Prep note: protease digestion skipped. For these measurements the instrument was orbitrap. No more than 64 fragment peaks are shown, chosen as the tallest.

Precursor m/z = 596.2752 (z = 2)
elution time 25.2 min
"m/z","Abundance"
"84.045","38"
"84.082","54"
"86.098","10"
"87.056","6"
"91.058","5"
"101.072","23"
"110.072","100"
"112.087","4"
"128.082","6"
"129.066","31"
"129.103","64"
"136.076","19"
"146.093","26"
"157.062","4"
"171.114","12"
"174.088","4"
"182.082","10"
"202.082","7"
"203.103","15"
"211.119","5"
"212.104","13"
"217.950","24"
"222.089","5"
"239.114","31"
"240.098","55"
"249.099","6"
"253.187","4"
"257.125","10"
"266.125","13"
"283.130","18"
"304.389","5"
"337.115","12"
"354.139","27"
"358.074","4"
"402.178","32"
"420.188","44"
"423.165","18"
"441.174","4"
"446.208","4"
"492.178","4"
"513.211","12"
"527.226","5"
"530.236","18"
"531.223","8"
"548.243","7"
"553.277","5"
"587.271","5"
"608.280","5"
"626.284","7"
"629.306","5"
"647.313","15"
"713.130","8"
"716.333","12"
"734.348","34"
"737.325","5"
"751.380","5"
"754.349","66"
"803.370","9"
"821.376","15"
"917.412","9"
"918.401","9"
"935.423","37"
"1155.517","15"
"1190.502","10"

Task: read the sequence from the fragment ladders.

The 2+ precursor at m/z 596.2752 corresponds to a neutral mass of 1190.536 Da.

y ions, from the C-terminus, starting at water plus a proton (19.018):
y1 182.082: +163.064 = Y
y2 283.130: +101.048 = T
y3 420.188: +137.058 = H
y4 548.243: +128.055 = Q
y5 647.313: +99.070 = V
y6 734.348: +87.035 = S
y7 821.376: +87.028 = S
y8 935.423: +114.047 = N
The gap from the last y ion to the whole peptide (MH+) is 256.12, which corresponds to a gap consistent with Q + Q

Together the steps give [256.12 Da]NSSVQHTY, with each open stretch written as its mass.

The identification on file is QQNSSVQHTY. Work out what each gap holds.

QQ accounts for the 256.12 gap (calc. 256.117).
Total: 1190.532 Da calculated, 1190.536 Da from the precursor.

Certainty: 99%
Assigned peaks:
ion	m/z
imm(Q-NH3)	84.045
imm(N)	87.056
a1	101.072
imm(H)	110.072
imm(Y)	136.076
int. NS-CO	174.088
y1	182.082
int. NS	202.082
b2-H2O	239.114
b2-NH3	240.098
b2	257.125
int. QH	266.125
y2	283.130
b3-NH3	354.139
y3-H2O	402.178
y3	420.188
b4-NH3	441.174
b8-H2O++	446.208
b5-H2O	527.226
y4-H2O	530.236
y4-NH3	531.223
y4	548.243
p-H2O++	587.271
b6-H2O	626.284
y5-H2O	629.306
y5	647.313
y6-H2O	716.333
y6	734.348
b7-H2O	754.349
y7-H2O	803.370
y7	821.376
y8-H2O	917.412
y8-NH3	918.401
y8	935.423